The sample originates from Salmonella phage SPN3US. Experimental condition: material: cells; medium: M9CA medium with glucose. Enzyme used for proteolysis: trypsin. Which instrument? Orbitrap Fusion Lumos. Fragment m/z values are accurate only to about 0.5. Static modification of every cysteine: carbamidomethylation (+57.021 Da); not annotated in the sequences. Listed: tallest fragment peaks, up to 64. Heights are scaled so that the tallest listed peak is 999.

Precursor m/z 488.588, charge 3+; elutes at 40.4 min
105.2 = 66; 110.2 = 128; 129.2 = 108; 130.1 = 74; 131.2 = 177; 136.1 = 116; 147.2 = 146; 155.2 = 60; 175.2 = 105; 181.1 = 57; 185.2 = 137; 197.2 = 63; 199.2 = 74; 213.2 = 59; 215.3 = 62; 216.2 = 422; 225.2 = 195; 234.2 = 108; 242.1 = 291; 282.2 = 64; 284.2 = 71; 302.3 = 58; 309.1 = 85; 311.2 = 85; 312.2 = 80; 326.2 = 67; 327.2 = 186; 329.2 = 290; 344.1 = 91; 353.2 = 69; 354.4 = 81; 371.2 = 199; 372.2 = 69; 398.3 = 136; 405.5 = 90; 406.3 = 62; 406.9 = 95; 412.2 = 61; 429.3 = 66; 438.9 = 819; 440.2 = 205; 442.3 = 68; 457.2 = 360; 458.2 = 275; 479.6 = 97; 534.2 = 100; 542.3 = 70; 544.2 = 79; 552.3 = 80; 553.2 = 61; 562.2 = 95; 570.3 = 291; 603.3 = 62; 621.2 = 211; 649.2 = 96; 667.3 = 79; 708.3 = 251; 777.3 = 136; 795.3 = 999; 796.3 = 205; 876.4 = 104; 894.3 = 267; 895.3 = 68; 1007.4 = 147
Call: IQSQLVSSYSHSK (confidence 99%)
Chemical formula: C63H102N18O22
Explained intensity: 70%
Bonds covered: 11 of 12
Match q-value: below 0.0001
Residues the ladder does not order: I1-Q2
Annotated peaks: 110.2 imm(H), 136.1 imm(Y), 147.2 y1, 216.2 y2-H2O, 225.2 b2-NH3, 234.2 y2, 242.1 b2, 311.2 y5^2 or b3-H2O, 326.2 b6-H2O^2, 329.2 b3, 353.2 y3-H2O, 371.2 y3, 372.2 y3 iso1, 398.3 y7^2, 438.9 y8-H2O^2, 440.2 b4-NH3 or y4-H2O, 457.2 b4, 458.2 y4, 542.3 a5, 552.3 b5-H2O, 570.3 b5, 621.2 y5, 708.3 y6, 777.3 y7-H2O, 795.3 y7, 796.3 y7 iso1, 876.4 y8-H2O, 894.3 y8, 895.3 y8 iso1, 1007.4 y9